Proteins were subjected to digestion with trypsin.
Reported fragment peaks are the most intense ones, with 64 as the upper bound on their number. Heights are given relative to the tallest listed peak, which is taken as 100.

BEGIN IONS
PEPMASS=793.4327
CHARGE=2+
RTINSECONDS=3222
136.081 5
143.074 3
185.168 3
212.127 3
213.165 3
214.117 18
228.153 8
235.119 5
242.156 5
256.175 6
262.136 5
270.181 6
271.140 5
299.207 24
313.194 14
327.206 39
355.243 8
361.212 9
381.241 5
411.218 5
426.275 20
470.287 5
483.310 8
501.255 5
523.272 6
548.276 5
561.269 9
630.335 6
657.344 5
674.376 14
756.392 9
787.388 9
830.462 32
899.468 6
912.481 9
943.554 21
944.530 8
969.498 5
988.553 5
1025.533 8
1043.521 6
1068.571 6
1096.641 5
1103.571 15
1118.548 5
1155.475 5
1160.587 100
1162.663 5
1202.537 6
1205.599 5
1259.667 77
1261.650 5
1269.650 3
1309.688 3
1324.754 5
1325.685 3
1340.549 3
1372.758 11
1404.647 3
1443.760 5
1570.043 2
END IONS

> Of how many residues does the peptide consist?
Its length is 16 residues.

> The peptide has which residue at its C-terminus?
Lysine, symbol K.

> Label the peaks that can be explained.
214.117 → b3
262.136 → y2
270.181 → IVG internal
299.207 → a4
327.206 → b4
361.212 → y3
426.275 → b5
630.335 → y12(2+)
657.344 → y6-NH3
674.376 → y6
756.392 → b8
830.462 → y8
912.481 → b10
943.554 → y9
1103.571 → y10
1160.587 → y11
1259.667 → y12
1324.754 → b14
1372.758 → y13
1443.760 → y14

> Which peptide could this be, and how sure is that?
AAAIVGC(cam)IGVIAEVDK
Assignment confidence: confident, 99%
Alternatives: none in contention

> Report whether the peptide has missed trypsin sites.
No, none.

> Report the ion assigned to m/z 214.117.
m/z 214.117 is due to b3, that is, the first 3 residues (AAA), charge 1+.

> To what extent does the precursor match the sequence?
A theoretical m/z of 793.4345 puts the error at -2.3 ppm.

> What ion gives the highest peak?
The ion observed at m/z 1160.587 is y11. It represents the last 11 residues (GCIGVIAEVDK), charge 1+.